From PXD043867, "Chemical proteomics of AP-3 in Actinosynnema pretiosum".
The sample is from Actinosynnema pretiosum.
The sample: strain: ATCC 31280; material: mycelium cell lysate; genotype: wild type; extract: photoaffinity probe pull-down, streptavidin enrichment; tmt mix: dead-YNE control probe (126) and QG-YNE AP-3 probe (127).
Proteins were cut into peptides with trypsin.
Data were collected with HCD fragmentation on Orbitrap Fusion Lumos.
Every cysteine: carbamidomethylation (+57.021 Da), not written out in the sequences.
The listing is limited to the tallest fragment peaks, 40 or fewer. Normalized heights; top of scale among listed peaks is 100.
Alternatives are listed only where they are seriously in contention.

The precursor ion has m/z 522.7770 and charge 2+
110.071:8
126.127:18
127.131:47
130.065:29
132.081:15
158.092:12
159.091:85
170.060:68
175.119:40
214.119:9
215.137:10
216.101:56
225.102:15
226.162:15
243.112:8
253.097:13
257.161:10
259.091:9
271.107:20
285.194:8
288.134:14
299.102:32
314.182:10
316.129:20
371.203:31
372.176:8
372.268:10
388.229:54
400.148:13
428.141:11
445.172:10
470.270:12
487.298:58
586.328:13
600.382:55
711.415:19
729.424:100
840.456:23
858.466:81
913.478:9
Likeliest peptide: WEELVGGVR (confidence 0.99)
Calculated monoisotopic mass: 1043.5400 Da
Intensity explained: 61%
Cleavages seen: 6 of 8
Protein match: ATP-binding protein (KCV87_33875, A0AA45L6K2)
Position in protein: 401-409
Protein's organism: Actinosynnema pretiosum
Neutral mass: 1043.539 Da
Residues whose order the peaks leave open: G6-V8
Interpreted peaks: 158.092 [y1-NH3] | 159.091 [imm. W] | 175.119 [y1] | 214.119 [internal VGG] | 257.161 [y2-NH3] | 259.091 [internal EE] | 288.134 [a2] | 314.182 [y3-NH3] | 316.129 [b2] | 371.203 [y4-NH3] | 372.176 [internal EEL] | 388.229 [y4] | 445.172 [b3] | 470.270 [y5-NH3] | 487.298 [y5] | 600.382 [y6] | 711.415 [y7-H2O] | 729.424 [y7] | 840.456 [y8-H2O] | 858.466 [y8]